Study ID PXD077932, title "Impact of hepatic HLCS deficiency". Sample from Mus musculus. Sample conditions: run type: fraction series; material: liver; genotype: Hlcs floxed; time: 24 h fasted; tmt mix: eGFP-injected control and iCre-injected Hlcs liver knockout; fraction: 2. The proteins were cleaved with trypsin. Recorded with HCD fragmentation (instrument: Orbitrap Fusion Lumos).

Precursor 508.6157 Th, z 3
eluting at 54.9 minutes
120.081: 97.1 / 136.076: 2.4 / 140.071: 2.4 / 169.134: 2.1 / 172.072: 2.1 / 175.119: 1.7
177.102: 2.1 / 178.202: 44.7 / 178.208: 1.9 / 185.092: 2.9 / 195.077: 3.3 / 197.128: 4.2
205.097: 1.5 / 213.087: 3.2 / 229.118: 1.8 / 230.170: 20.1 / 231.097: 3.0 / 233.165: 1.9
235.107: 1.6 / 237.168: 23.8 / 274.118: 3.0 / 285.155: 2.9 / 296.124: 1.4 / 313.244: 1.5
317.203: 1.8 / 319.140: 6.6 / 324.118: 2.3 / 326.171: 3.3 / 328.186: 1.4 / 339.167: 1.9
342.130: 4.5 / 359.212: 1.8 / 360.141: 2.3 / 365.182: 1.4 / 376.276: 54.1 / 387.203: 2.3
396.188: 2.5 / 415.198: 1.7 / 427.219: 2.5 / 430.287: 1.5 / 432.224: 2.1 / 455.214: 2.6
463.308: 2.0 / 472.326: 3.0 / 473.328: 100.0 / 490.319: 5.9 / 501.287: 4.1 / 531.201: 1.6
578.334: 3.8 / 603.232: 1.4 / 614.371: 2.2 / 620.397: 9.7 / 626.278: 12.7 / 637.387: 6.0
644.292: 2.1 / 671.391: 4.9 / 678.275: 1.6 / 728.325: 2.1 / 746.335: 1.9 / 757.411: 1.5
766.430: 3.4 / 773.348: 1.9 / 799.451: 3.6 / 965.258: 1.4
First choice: ETEINGFLFPK[TMT6plex]
Confidence in the match: very high, 99%
Competing matches: none found
PTMs: a TMT 6/10/11-plex tag on K11
Calculated mass: 1522.8234 Da
Backbone bonds with an ion: 6 of 10
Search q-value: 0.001
Protein: Sterol 26-hydroxylase, mitochondrial (Cyp27a1, Q9DBG1)
Protein's organism: Mus musculus
Observed mass: 1522.825 Da
Interpreted peaks:
- 120.081: imm F
- 172.072: int NG
- 177.102: int GF-CO
- 205.097: int GF
- 213.087: b2-H2O
- 230.170: tag ion
- 231.097: b2
- 237.168: y2²⁺
- 285.155: int ING
- 319.140: int NGF
- 342.130: b3-H2O
- 360.141: b3
- 376.276: y1
- 432.224: int INGF
- 455.214: b4-H2O
- 473.328: y2
- 620.397: y3
- 626.278: b6-H2O
- 644.292: b6
- 773.348: b7-H2O